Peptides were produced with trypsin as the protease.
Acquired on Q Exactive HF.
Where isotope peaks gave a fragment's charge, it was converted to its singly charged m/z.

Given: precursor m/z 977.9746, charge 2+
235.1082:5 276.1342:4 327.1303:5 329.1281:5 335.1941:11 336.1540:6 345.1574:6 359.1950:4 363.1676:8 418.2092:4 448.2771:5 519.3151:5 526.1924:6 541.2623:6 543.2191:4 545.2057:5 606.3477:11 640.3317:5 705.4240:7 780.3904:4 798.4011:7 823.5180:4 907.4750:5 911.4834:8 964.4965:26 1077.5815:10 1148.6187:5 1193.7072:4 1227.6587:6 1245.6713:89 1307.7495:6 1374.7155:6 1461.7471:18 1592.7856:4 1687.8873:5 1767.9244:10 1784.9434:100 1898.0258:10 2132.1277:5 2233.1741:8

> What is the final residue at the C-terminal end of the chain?
Lysine, symbol K.

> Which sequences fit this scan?
GAFSMSEPALGSDVSAITSK, probability 0.99

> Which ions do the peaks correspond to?
335.1941 y3+, 448.2771 y4+, 519.3151 y5+, 606.3477 y6+, 907.4750 y9+, 964.4965 y10+, 1077.5815 y11+, 1148.6187 y12+, 1245.6713 y13+, 1374.7155 y14+, 1461.7471 y15+, 1592.7856 y16+, 276.1342 b3+, 363.1676 b4+, 1227.6587 y13-H2O+, 345.1574 b4-H2O+, 235.1082 internal FS, 541.2623 internal PALGSD

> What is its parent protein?
Acyl-CoA dehydrogenase (mmgC6, A0ABY3YV87), residues 126 to 145.